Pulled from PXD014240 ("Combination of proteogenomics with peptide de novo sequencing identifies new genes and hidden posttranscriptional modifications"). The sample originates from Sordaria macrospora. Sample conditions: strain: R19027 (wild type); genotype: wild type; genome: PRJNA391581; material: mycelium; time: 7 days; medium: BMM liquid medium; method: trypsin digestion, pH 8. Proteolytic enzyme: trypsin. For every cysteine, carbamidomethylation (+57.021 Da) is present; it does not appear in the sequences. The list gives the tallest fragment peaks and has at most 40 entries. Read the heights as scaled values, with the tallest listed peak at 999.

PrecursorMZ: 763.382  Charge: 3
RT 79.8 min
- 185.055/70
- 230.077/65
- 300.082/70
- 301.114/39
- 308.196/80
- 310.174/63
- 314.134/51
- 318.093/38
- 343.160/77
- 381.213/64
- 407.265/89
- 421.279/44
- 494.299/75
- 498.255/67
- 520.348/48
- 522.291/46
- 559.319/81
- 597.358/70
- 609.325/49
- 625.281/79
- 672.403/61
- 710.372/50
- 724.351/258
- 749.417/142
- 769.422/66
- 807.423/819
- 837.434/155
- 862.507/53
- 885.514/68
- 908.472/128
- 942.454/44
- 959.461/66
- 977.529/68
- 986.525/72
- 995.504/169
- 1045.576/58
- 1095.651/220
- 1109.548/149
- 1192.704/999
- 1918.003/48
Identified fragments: 310.174 y2 | 381.213 y3 | 494.299 y4 | 609.325 y5 | 710.372 y6 | 807.423 y7 | 908.472 y8 | 995.504 y9 | 498.255 y9(2+) | 1109.548 y10 | 318.093 b3 | 625.281 b6 | 724.351 b7 | 837.434 b8 | 185.055 b2-H2O | 300.082 b3-H2O | 230.077 int GGD | 308.196 int PPL | 314.134 int PTD | 343.160 int DLN | 407.265 int PPLV | 520.348 int PPLVL
Proposed peptides:
1. DSDPPLVLGGDLNSTPTDLAYK (prob. 99%)
PTMs: none; Chemical formula: C100H158N24O37; Theoretical neutral mass: 2287.1220 Da; Bonds covered: 13 of 21; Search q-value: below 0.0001; Source protein: Endonuclease/exonuclease/phosphatase domain-containing protein (SMACR_02546, A0A8S8ZST3); Protein positions: 185-206; Precursor neutral mass: 2287.124 Da